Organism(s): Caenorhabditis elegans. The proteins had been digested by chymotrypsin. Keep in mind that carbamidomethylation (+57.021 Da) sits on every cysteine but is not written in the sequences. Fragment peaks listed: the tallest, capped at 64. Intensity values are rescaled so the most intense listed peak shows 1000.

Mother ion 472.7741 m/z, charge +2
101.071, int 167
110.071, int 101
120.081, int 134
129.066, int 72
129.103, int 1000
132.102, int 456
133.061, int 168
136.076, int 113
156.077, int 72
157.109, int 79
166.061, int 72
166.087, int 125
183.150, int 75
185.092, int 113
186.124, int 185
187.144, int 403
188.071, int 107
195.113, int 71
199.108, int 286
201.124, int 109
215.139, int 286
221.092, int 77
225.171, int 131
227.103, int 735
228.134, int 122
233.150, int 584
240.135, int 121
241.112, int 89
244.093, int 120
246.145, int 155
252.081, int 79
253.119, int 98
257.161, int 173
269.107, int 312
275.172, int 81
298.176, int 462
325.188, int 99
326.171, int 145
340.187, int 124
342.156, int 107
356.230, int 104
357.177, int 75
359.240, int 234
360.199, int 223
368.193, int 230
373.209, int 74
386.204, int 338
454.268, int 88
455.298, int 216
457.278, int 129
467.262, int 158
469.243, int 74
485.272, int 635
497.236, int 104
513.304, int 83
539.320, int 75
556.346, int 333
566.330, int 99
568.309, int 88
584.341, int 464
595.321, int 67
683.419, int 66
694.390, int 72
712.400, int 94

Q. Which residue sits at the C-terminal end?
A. L/I (leucine or isoleucine).

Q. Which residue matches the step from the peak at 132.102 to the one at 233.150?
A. Peak-to-peak difference 101.048; matches threonine (T), residue mass 101.048.

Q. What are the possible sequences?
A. AGKEVVQTL, 99%

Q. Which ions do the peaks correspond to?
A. 132.10 is y1 | 233.15 is y2 | 129.07 is b2 | 257.16 is b3 | 386.20 is b4 | 485.27 is b5 | 584.34 is b6 | 712.40 is b7 | 215.14 is y2-H2O | 240.14 is b3-NH3 | 368.19 is b4-H2O | 185.09 is b4-NH3++ | 467.26 is b5-H2O | 566.33 is b6-H2O | 694.39 is b7-H2O | 101.07 is a2 | 457.28 is a5 | 556.35 is a6

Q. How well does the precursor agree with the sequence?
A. By calculation the m/z is 472.7742, which means an error of -0.2 ppm.

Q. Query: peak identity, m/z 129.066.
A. m/z 129.066 is b2: the first 2 residues (AG), charge 1+.